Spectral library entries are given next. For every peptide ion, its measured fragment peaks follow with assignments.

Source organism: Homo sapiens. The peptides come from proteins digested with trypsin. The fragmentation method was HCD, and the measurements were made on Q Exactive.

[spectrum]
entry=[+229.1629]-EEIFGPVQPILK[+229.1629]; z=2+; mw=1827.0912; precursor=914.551
230.1700 | 100 whole tag
488.2550 | 85 b2
376.2754 | 63 y1
699.4958 | 60 y4
601.3387 | 38 b3
489.3586 | 37 y2
107.9670 | 34
805.4274 | 28 b5
359.2122 | 28 b1
748.4050 | 24 b4
120.0808 | 21 F immonium
460.2594 | 19 a2
212.1030 | 16
1129.6101 | 15 b8
573.3425 | 15 a3
331.2164 | 14 a1
973.5565 | 13 a7
110.0716 | 13
138.0547 | 13
343.2540 | 13
557.3851 | 13
188.1593 | 12
169.1333 | 11
694.4418 | 10
221.0183 | 10
1001.5472 | 10 b7
810.5247 | 10 y5-NH3
602.4410 | 9 y3
123.9409 | 9
272.1710 | 8
325.1855 | 7 int. PVQ
183.1494 | 6 int. PI-CO
175.1187 | 5
1080.6968 | 5 y8
186.1527 | 5
173.1494 | 5
136.0757 | 4
159.0915 | 4
1227.7607 | 4 y9
1023.6791 | 4 y7
176.1594 | 4
731.4665 | 4
315.2595 | 4
827.5535 | 4 y5
720.4106 | 4 a4
809.5390 | 4
201.1232 | 3
506.3164 | 3
139.9144 | 3
248.1810 | 3
155.0814 | 3 int. GP
211.1440 | 3 int. PI
175.1564 | 3
329.2393 | 3
456.3376 | 3
1443.5935 | 3
339.2024 | 3 int. QPI
521.3344 | 3
660.8444 | 3
115.0869 | 3
1561.8066 | 3
634.4182 | 3
563.3371 | 3
301.2419 | 3
Match probability: 99%

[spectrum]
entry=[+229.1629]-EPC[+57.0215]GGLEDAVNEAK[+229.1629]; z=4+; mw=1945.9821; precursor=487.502
376.2753 | 100 y1
359.2124 | 67 b1
730.3383 | 64 b5
447.3124 | 63 y2
230.1700 | 42 whole tag
102.0553 | 33 E immonium
116.0167 | 28
473.2918 | 26
263.1468 | 22
291.6576 | 20
690.3974 | 20 y4
576.3552 | 17 y3
205.6336 | 16
143.1178 | 16 int. GL-CO
245.0766 | 15 int. ED
227.0660 | 13 int. ED-H2O
843.4214 | 12 b6
331.2177 | 12 a1
525.2871 | 12
673.3170 | 11 b4
244.0926 | 11 int. NE
459.2397 | 11
616.2953 | 10 b3
226.0820 | 10 int. NE-H2O
456.2645 | 9 b2
199.0712 | 9
316.1139 | 8 int. EDA
243.1338 | 8 int. LE
171.1127 | 8 int. GL
133.0430 | 8 C(cam) immonium
673.3721 | 8 y4-NH3
358.1606 | 7 int. LED
337.1623 | 7
298.1031 | 7 int. EDA-H2O
216.0977 | 7 int. NE-CO
365.6729 | 7
252.0976 | 6
702.3418 | 6 a5
558.3445 | 6 y3-H2O
155.0813 | 6
136.0757 | 6
187.0712 | 6 int. DA
185.0556 | 5
175.1188 | 5
1087.4907 | 5 b8
588.3010 | 5 a3
815.4280 | 5 a6
375.2723 | 5
181.0606 | 5
369.1767 | 4
159.0763 | 4 int. DA-CO
327.6920 | 4
214.1183 | 4 int. VN
120.0810 | 4
351.1659 | 4
228.1341 | 4 int. GGL
110.0715 | 4
228.0433 | 4
270.1082 | 4
341.2017 | 3
507.2766 | 3
248.1805 | 3
217.0818 | 3 int. ED-CO
328.6762 | 3
Match probability: 99%

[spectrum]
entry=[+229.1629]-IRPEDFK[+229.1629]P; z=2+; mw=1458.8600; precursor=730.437
230.1700 | 100 whole tag
840.4761 | 39 b5
681.9100 | 27
110.0715 | 26
136.0756 | 24
620.3969 | 20 y3
1302.7501 | 20
175.1189 | 19
721.9236 | 18 parent-NH3²⁺
673.4031 | 16 b7²⁺+i
457.3334 | 16
169.1334 | 15
741.4603 | 14
376.2750 | 14
672.9046 | 13 b7²⁺
343.2540 | 12 b1
499.3555 | 11 b2
658.9136 | 11
173.1494 | 11
545.3404 | 11
188.1594 | 10
823.4510 | 9 b5-NH3
158.0924 | 9
505.3358 | 9
176.1596 | 9
630.3769 | 9
581.3348 | 8
697.4061 | 8
197.1283 | 8
700.9164 | 8
961.5185 | 8 y6
386.2599 | 8
571.3403 | 8
120.0809 | 8 F immonium
248.1805 | 8
658.3699 | 8
459.3121 | 7
344.2132 | 7
458.2564 | 7
315.2592 | 7 a1
107.9671 | 7
725.4524 | 7 b4
155.0814 | 6
1301.6105 | 6
1285.7148 | 6
482.3279 | 6 b2-NH3
459.7939 | 6
473.3274 | 5 y2
186.1530 | 5
112.0871 | 5 R-NH3 immonium
175.1561 | 5
116.0708 | 5 y1
155.1258 | 5
700.4243 | 5
566.3499 | 5
768.4896 | 5
158.1360 | 4
664.3918 | 4 b7-NH3²⁺
156.1228 | 4
517.3152 | 4
1287.7416 | 4
193.0972 | 4
233.1283 | 4
846.4540 | 4 y5-H2O
Match probability: 98%

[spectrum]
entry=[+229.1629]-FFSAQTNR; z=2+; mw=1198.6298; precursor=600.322
230.1700 | 100 whole tag
175.1188 | 47 y1
248.1804 | 47
110.0715 | 43
156.0766 | 29
377.2381 | 26 b1
611.3383 | 23 b3
1042.5088 | 23
120.0809 | 22 F immonium
682.3754 | 18 b4
349.2431 | 16 a1
101.0713 | 16 Q immonium
158.0922 | 16 y1-NH3
301.2070 | 15
188.1594 | 14
272.1348 | 14 y2-NH3
213.0980 | 14
112.0871 | 13 R-NH3 immonium
542.3495 | 13
823.4048 | 13 y7
414.2906 | 13
810.4341 | 12 b5
524.3065 | 12 b2
138.0548 | 12
593.3276 | 10 b3-H2O
212.1027 | 9
255.1084 | 9
676.3363 | 8 y6
186.1528 | 8
699.4015 | 7
204.0866 | 7
970.4720 | 6
116.0707 | 6
1025.4852 | 6
176.1593 | 5
173.1495 | 5
373.1824 | 5 y3-NH3
496.3115 | 5 a2
195.0875 | 5
273.2120 | 5
1041.5084 | 5
115.0868 | 5
654.3802 | 5 a4
356.1560 | 5
213.0868 | 5
216.0978 | 5
200.1029 | 5
289.1612 | 4 y2
431.3172 | 4
175.1561 | 4
664.3647 | 4 b4-H2O
376.2752 | 4
195.0764 | 4
583.3431 | 4 a3
167.0926 | 4
157.0719 | 4
168.0655 | 4
390.2083 | 4 y3
782.4393 | 4 a5
607.3686 | 4
589.3043 | 4 y5
217.0969 | 4
238.0821 | 3
591.8104 | 3 parent-NH3²⁺
Match probability: 99%

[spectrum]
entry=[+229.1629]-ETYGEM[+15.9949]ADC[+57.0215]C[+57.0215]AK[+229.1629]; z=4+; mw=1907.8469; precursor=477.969
376.2756 | 100 y1
136.0757 | 70 Y immonium
447.3127 | 55 y2
460.2602 | 49 b2
133.0431 | 45 C(cam) immonium
230.1702 | 40 whole tag
116.0168 | 36
809.3872 | 26 b5
623.3238 | 24 b3
680.3452 | 23 b4
359.2127 | 23 b1
334.1066 | 17 int. GEM[+15.9949]
187.0713 | 15 int. GE
102.0554 | 15 E immonium
219.0798 | 12 int. M[+15.9949]A
595.3290 | 10 a3
416.2340 | 10
607.3433 | 10 y3
178.0645 | 9
432.2653 | 9 a2
316.0962 | 9 int. GEM[+15.9949]-H2O
442.2501 | 8 b2-H2O
586.3034 | 7
259.0745 | 7 int. EM[+15.9949]-H2O
277.0852 | 7 int. EM[+15.9949]
539.7484 | 7
110.0716 | 7
191.0848 | 6 int. M[+15.9949]A-CO
170.0447 | 6
331.2181 | 6 a1
133.0608 | 6
139.0502 | 6
781.3934 | 6 a5
213.0870 | 6
270.1084 | 6
119.0494 | 5
175.1189 | 4
276.0650 | 4 int. DC[+57.0215]
159.0764 | 4 int. GE-CO
468.2371 | 4
503.7555 | 4
155.0815 | 4
767.3741 | 4 y4
248.1806 | 4
111.0556 | 4
195.0764 | 4
605.3132 | 3 b3-H2O
141.0658 | 3
375.2721 | 3
230.1422 | 3
252.0980 | 3
161.0378 | 3
331.2535 | 3
469.7101 | 3
167.0815 | 3
359.2465 | 3 y1-NH3
446.7165 | 3
221.1366 | 3
841.4257 | 3
446.3091 | 3
956.4244 | 3 b6
340.6764 | 3
579.2975 | 2
298.1683 | 2
Match probability: 99%